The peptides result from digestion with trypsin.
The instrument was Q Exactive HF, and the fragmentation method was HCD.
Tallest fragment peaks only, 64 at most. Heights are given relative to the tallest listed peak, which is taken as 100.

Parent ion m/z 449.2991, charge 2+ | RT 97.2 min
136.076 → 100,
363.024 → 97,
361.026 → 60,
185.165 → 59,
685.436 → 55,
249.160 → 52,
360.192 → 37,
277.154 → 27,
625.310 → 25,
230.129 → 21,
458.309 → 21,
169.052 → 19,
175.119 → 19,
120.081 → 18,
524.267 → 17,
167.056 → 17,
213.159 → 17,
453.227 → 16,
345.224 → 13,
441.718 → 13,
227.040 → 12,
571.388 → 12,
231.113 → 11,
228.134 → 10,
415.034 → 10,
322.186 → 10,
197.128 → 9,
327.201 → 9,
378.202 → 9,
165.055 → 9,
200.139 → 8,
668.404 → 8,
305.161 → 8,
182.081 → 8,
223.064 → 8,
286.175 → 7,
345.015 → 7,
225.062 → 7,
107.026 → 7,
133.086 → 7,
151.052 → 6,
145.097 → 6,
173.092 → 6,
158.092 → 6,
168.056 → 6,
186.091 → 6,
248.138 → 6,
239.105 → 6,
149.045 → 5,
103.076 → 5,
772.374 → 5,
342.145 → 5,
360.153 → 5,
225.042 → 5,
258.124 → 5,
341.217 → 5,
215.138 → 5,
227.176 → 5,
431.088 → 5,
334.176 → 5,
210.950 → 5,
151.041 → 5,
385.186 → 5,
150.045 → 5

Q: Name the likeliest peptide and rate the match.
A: VINLLLGR
Posterior probability: 0.99

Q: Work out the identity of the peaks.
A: [(175.119, "y(1) +R"), (345.224, "y(3) +LG"), (458.309, "y(4) +L"), (571.388, "y(5) +L"), (685.436, "y(6) +N"), (213.159, "b(2) +VI"), (327.201, "b(3) +N"), (158.092, "y(1)-NH3"), (668.404, "y(6)-NH3"), (185.165, "a(2)"), (341.217, "int. INL")]

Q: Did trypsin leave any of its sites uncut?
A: Missed sites: 0.

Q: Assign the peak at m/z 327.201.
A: m/z 327.201, ion b(3), the first 3 residues (VIN), charge 1+.